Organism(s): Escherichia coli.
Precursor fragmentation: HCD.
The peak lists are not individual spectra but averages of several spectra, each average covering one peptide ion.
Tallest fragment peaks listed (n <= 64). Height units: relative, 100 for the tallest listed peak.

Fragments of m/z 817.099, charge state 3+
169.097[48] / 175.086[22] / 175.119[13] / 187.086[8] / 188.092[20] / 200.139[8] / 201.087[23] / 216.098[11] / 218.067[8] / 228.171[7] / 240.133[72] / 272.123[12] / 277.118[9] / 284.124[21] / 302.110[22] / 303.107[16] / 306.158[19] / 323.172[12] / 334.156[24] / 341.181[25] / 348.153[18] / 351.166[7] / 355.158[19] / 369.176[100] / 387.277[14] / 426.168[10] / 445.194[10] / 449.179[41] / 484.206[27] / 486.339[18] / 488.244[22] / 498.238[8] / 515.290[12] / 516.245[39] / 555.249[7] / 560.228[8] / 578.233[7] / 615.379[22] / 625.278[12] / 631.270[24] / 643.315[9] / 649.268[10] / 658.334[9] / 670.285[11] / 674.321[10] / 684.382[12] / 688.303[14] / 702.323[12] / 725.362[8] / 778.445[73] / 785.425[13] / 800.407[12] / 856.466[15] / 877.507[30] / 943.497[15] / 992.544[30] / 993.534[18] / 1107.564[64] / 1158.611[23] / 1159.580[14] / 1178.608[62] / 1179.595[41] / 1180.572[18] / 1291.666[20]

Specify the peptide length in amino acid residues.
22 residues in total.

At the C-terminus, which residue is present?
R, that is, arginine.

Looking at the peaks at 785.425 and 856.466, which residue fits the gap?
gap=71.041; residue=alanine (A); residue mass=71.037

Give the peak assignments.
y1 (175.119) | b2 (228.171) | y3 (387.277) | internal DLDT (445.194) | y4 (486.339) | y8-NH3^2 (488.244) | y5 (615.379) | b6 (684.382) | y6 (778.445) | b7 (785.425) | b8 (856.466) | y7 (877.507) | b9 (943.497) | y8 (992.544) | y8 13C (993.534) | y9 (1107.564) | b11 (1158.611) | y10 (1178.608) | y10 13C (1179.595) | y11 (1291.666)

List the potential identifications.
VKLDLDTASSQLADDVYEVVLR, 99%

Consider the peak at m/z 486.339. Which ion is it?
Peak m/z 486.339 -> y4: the last 4 residues (VVLR), charge 1+.

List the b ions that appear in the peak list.
b2, b6, b7, b8, b9 and b11.

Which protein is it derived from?
Protein-export protein SecB (secB, P0AG86), residues 40 to 61.